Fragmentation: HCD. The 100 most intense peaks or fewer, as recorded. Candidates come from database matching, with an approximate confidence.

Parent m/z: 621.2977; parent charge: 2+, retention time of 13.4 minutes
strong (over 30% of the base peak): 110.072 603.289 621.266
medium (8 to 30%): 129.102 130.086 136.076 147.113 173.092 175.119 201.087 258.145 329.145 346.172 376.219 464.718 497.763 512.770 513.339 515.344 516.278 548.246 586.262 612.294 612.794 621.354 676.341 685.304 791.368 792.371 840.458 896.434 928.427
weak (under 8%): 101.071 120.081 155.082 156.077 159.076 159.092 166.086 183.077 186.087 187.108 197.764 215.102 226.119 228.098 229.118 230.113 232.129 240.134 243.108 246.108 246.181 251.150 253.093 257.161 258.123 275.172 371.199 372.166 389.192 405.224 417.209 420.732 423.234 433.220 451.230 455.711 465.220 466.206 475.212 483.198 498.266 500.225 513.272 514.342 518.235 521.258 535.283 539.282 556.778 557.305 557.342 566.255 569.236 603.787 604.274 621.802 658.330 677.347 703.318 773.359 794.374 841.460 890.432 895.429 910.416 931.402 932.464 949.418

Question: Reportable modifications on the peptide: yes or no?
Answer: Yes, namely deamidation on N5.

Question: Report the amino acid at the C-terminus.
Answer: Lysine [K].

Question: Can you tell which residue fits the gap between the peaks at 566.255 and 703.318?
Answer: The distance between the peaks is 137.063, which fits the residue mass of histidine (H), 137.059.

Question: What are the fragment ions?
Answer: y1+ +K at 147.113; y2+ +Q at 275.172; y3+ +T at 376.219; y4+ +Y at 539.282; y5+ +H at 676.341; y6+ +N[+0.9840] at 791.368; y7+ +H at 928.427; y7++ at 464.718; y8++ +L at 521.258; y9++ +A at 556.778; b2+ +EA at 201.087; b4+ +LH at 451.230; b5+ +N[+0.9840] at 566.255; b6+ +H at 703.318; b9++ +YTQ at 548.246; y1-H2O+ at 129.102; y1-NH3+ at 130.086; y2-H2O+ at 257.161; y2-NH3+ at 258.145; y5-H2O+ at 658.330; y6-H2O+ at 773.359; y7-H2O+ at 910.416; y7-H2O++ at 455.711; b2-H2O+ at 183.077; b4-H2O+ at 433.220; b6-H2O+ at 685.304; b8-H2O+ at 949.418; b8-H2O++ at 475.212; a2+ at 173.092; a4+ at 423.234; precursor-H2O++ at 612.294; Q immonium at 101.071; H immonium at 110.072; Y immonium at 136.076; y7++ 13C at 465.220; precursor-H2O++ 13C at 612.794; y5+ 13C at 677.347; y6+ 13C at 792.371

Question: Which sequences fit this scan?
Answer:
1. EALHN[+0.9840]HYTQK (99%)